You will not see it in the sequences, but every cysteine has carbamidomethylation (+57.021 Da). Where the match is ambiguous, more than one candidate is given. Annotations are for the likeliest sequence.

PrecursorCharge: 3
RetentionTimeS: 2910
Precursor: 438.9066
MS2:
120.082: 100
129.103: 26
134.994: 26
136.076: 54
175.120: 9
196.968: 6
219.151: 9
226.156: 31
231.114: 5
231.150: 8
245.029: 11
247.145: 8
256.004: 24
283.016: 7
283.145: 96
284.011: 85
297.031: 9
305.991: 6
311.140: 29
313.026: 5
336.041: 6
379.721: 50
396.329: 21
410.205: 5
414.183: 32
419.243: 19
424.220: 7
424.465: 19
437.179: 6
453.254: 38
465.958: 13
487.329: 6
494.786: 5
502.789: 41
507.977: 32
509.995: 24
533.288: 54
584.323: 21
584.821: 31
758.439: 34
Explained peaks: 175.120 y(1), 533.288 y(4), 758.439 y(6), 379.721 y(6)^2, 453.254 y(7)^2, 502.789 y(8)^2, 584.323 y(9)^2, 311.140 b(2), 410.205 b(3), 283.145 a(2), 219.151 int. VF-CO, 226.156 int. PK, 247.145 int. VF, 120.082 immonium F, 136.076 immonium Y
Assignment: FYVFPKPFNR
How sure: confident
Formula: C67H91N15O13
Calculated mass: 1313.6921 Da
Explained intensity: 57%
Taxon: Homo sapiens
Measured neutral mass: 1313.698 Da

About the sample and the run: Sample organism: Homo sapiens. Ions fragmented via HCD.